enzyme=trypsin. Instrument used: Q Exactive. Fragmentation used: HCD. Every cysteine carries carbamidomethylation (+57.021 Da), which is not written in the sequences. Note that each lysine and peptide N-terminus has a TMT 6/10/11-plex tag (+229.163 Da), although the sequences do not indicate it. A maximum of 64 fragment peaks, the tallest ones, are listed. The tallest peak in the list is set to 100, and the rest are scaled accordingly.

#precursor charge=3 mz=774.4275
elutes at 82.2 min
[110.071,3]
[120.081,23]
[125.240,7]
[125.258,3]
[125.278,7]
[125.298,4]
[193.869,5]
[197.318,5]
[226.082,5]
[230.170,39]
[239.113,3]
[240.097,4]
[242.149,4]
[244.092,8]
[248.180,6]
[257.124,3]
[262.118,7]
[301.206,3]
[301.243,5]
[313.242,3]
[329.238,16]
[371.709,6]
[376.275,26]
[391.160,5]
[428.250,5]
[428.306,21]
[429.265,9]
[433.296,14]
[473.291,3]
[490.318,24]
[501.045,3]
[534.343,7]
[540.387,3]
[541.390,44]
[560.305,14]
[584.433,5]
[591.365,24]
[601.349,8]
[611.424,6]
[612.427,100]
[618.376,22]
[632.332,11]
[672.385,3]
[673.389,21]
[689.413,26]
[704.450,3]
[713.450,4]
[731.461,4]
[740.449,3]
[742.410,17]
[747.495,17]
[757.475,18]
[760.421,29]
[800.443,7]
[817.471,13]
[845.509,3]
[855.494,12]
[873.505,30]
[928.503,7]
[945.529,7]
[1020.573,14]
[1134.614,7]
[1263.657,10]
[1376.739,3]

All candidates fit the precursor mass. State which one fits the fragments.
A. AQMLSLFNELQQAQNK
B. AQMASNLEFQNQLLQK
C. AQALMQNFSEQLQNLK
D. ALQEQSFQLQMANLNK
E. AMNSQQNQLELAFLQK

Candidate A.

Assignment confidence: secure
Identified fragments: 120.081 (Imm-F) | 226.082 (int NE-H2O) | 230.170 (cleaved tag) | 242.149 (int LQ) | 244.092 (int NE) | 257.124 (int QQ) | 262.118 (int FN) | 301.206 (b1) | 376.275 (y1) | 391.160 (int FNE) | 429.265 (b2) | 473.291 (y2-NH3) | 490.318 (y2) | 560.305 (b3) | 601.349 (y3-NH3) | 618.376 (y3) | 672.385 (y4-NH3) | 673.389 (b4) | 689.413 (y4) | 742.410 (b5-H2O) | 760.421 (b5) | 800.443 (y5-NH3) | 817.471 (y5) | 845.509 (a6) | 855.494 (b6-H2O) | 873.505 (b6) | 928.503 (y6-NH3) | 945.529 (y6) | 1020.573 (b7) | 1134.614 (b8) | 1263.657 (b9) | 1376.739 (b10)